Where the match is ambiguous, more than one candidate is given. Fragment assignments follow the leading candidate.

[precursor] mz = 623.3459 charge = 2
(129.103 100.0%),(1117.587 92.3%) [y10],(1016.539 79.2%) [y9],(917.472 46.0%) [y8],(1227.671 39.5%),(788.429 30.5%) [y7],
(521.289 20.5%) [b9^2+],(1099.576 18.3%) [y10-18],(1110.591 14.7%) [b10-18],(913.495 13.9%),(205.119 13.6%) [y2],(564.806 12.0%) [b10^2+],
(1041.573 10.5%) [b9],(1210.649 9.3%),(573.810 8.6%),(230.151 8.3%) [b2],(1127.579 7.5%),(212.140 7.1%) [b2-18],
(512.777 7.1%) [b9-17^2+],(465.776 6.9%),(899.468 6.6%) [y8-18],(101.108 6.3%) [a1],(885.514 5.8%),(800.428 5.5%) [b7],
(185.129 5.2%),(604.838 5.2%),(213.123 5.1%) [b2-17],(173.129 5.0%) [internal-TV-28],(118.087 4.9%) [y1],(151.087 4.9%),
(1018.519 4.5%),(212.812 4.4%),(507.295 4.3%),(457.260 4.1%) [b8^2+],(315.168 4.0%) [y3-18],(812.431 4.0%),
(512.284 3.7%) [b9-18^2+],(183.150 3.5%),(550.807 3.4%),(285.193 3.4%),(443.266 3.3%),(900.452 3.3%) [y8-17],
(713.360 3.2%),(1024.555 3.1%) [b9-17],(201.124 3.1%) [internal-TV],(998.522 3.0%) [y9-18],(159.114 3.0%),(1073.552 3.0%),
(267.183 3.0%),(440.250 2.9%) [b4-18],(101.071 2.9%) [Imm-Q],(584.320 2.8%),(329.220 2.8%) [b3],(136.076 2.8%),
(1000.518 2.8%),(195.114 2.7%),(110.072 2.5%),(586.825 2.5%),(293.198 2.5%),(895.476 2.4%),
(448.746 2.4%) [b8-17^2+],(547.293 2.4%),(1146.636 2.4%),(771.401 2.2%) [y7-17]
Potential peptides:
- KTVEGRELQSV 0.99
Mods: none; Formula: C52H92N16O19; Calculated mass: 1244.6725 Da; Precursor mass error: +3.8 ppm; Bonds covered: 8 of 10; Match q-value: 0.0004; Source protein: G-patch domain and KOW motifs-containing protein (GPKOW, Q92917); Observed mass: 1244.677 Da; Residues the ladder does not order: G5-E7

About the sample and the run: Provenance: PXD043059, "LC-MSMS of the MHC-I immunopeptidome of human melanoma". Species sampled: Homo sapiens. Conditions of this sample: extract: MHC class I immunoprecipitated peptides. Which protease was used? None; the peptides were measured undigested. The instrument was orbitrap.